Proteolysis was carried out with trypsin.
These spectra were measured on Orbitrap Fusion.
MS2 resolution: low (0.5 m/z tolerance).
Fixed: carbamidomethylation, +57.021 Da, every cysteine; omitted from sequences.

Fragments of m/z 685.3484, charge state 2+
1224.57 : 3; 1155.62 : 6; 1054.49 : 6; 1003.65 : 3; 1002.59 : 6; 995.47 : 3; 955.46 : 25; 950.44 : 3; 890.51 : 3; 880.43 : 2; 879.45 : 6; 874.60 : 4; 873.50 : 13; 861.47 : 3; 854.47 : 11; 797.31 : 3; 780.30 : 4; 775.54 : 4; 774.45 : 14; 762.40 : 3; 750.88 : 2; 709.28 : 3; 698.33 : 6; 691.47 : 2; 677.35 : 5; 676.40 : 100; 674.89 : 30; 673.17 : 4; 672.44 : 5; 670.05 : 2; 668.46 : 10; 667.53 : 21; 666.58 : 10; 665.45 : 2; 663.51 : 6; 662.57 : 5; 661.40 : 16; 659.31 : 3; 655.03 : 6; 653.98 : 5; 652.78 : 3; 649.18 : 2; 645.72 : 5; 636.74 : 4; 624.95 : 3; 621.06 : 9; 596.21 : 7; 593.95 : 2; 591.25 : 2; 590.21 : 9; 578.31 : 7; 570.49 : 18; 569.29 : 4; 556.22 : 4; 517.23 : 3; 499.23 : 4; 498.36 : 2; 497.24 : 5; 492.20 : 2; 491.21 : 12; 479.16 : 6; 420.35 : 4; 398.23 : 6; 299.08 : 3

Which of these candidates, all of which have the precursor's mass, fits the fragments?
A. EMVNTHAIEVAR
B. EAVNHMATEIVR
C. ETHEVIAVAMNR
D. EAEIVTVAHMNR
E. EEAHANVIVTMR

C fits best.

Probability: 0.99
Assigned peaks:
491.21 y4
590.21 y5
661.40 y6
774.45 y7
873.50 y8
1002.59 y9
570.49 y10++
621.06 y11++
497.24 b4
596.21 b5
709.28 b6
780.30 b7
879.45 b8
950.44 b9
479.16 b4-H2O
578.31 b5-H2O
762.40 b7-H2O
861.47 b8-H2O
676.40 precursor-H2O++
492.20 y4 isotope
591.25 y5 isotope
662.57 y6 isotope
775.54 y7 isotope
874.60 y8 isotope
880.43 b8 isotope
1003.65 y9 isotope